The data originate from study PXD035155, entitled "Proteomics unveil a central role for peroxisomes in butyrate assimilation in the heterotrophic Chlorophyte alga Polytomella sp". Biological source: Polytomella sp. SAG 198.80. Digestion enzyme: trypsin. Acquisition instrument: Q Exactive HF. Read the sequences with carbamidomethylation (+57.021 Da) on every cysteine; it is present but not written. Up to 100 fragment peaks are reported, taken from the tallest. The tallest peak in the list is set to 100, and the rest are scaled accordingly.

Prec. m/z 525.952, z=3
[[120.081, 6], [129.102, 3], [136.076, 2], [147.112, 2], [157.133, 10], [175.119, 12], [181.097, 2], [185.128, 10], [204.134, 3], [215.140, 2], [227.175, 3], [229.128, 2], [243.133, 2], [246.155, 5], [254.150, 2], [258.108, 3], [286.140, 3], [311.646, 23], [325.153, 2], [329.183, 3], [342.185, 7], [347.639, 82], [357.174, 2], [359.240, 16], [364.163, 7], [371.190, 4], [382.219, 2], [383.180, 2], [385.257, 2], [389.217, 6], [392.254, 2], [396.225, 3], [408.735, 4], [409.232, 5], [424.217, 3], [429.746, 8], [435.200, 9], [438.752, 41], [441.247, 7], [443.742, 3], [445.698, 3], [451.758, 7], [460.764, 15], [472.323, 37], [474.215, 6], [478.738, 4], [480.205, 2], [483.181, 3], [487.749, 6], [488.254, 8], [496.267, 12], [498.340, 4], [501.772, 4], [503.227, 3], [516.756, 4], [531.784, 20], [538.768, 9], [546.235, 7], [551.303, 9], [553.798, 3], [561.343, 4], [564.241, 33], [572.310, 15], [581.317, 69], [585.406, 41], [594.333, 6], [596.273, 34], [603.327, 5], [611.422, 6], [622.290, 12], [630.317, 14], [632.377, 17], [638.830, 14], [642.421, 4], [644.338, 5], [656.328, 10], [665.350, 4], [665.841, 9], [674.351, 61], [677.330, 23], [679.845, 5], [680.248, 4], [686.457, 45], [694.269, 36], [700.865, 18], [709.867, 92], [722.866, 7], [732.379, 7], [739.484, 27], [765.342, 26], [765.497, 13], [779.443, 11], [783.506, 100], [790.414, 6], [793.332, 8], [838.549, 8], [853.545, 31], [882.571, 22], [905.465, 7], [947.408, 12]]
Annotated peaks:
y1 +R: 175.12
y2 +A: 246.16
y3 +I: 359.24
y4 +I: 472.32
y5 +L: 585.41
y6 +T: 686.46
y7 +P: 783.51
y7 2+: 392.25
y8 +V: 882.57
y10 2+ +AD[+37.9469]: 553.80
y11 2+ +V: 603.33
y14 3+ +AAD: 488.25
b2 +LA: 185.13
b4 +AD: 371.19
b7 +VAD[+37.9469]: 694.27
b8 +V: 793.33
y2-NH3: 229.13
y7-H2O: 765.50
y11-H2O 2+: 594.33
y14-H2O 2+: 722.87
a2: 157.13
a8: 765.34
internal-AAD: 258.11
internal-ADV: 286.14
internal-AADV: 357.17
Possible sequences:
1. LAADVADVPTLIIAR with a calcium ion in place of two protons (+37.947 Da) (unlocalised), probability 90%
Source protein: isocitrate lyase (PPAR00522_LOCUS6380, A0A7S0UV70)
Residues: 160-174